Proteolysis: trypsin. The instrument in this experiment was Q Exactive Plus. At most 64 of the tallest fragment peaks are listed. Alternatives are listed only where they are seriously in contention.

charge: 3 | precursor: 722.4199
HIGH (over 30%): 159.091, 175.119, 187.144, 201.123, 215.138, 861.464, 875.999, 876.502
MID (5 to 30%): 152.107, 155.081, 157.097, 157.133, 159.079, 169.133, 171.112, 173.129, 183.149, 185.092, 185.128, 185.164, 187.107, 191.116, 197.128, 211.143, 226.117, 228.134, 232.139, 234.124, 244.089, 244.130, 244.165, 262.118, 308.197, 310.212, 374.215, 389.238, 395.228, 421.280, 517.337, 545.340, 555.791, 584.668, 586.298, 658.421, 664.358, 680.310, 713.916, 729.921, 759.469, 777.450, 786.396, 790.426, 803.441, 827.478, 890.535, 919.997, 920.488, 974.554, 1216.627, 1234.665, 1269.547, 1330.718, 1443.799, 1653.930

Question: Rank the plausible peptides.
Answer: LTISPPLLNELIASADKLEK
Estimated confidence: very high

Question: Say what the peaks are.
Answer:
y16++ isotope 876.502
a2 187.144
b2 215.138
y16++ 875.999
y8 861.464
b2-H2O 197.128
y7 790.426
b3-H2O 310.212
y12 1330.718
y9 974.554
y3 389.238
internal-PPL 308.197
y15++ 827.478
internal-PPLL 421.280
y4 517.337
y13 1443.799
y15 1653.930
internal-ISPP 395.228

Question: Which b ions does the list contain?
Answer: b2.